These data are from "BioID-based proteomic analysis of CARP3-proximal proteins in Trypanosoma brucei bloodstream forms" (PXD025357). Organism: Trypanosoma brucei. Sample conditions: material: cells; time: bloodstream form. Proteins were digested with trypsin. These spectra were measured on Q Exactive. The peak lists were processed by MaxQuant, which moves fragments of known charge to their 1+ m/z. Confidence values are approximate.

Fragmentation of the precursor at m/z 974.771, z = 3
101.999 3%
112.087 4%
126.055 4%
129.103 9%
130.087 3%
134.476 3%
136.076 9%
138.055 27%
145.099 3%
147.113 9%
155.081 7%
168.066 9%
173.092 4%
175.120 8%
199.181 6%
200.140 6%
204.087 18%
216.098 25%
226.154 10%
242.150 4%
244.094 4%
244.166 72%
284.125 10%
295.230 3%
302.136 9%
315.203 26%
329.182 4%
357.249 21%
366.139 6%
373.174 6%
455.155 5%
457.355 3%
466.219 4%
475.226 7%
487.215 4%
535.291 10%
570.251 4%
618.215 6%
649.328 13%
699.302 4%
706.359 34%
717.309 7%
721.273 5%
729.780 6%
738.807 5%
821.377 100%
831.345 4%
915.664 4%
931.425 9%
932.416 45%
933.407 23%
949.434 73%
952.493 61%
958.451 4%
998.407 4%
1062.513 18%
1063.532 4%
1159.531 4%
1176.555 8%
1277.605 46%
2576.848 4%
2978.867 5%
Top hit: ATEANTENGGAGGETDAVTNIQN(deam)GGGGYAPK
ID confidence: 99%
PTMs: deamidation on N23
Bonds covered: 17 of 30
Source protein: Uncharacterized protein (Tb07.8P12.730, Q57U03)
Residues: 140-170
Order not fixed by the main ion series: A1-T2, T6-E7, G9-V18, G27-Y28
Marked peaks: y1-H2O at 129.103, y1-NH3 at 130.087, imm(Y) at 136.076, a2 at 145.099, y1 at 147.113, b2-H2O at 155.081, b2 at 173.092, internal NT at 216.098, y2-H2O at 226.154, internal IQ at 242.150, internal EN at 244.094, y2 at 244.166, b3-H2O at 284.125, b3 at 302.136, y3 at 315.203, internal TNI at 329.182, b4 at 373.174, y10^2 at 475.226, b5 at 487.215, y5 at 535.291, b6-H2O at 570.251, y7 at 649.328, b7-H2O at 699.302, y8 at 706.359, b7 at 717.309, y9 at 821.377, b8 at 831.345, y10-NH3 at 932.416, y10 at 949.434, b11-H2O at 998.407, y11 at 1062.513, y12-NH3 at 1159.531, y12 at 1176.555, y13 at 1277.605